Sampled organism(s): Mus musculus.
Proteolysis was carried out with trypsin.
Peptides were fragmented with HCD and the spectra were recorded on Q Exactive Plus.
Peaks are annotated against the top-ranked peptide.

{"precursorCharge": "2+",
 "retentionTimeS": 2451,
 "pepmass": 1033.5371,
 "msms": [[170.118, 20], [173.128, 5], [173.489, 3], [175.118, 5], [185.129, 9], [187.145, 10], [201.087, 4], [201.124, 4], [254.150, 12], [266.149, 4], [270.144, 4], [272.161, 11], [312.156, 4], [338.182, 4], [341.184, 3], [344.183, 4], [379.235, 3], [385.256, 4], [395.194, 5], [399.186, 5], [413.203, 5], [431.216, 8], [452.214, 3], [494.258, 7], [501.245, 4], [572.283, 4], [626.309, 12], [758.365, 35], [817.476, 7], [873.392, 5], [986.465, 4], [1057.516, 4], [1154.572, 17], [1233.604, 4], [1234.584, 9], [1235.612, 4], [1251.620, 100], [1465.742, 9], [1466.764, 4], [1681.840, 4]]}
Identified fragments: y1 = 175.12; y2 = 338.18; y3 = 501.25; y4 = 572.28; y5 = 758.37; y6 = 873.39; y7 = 986.47; y8 = 1057.52; y9 = 1154.57; y10 = 1251.62; y10++ = 626.31; y11 = 1465.74; y13 = 1681.84; b2 = 185.13; b3 = 272.16; y10-H2O = 1233.60; y10-NH3 = 1234.58; b3-H2O = 254.15; SL-CO internal = 173.13; SL internal = 201.12; PPA internal = 266.15; EK(hib) internal = 344.18; PPAI internal = 379.24; SEK(hib)-H2O internal = 413.20; SEK(hib) internal = 431.22
Possible identities:
* LASLSEK(hib)PPAIDWAYYR - 90%
Modified residues: hydroxyisobutyrylation on K7; Error: +3.7 ppm; Cleavages seen: 14 of 16; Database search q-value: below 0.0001; Precursor neutral mass: 2065.060 Da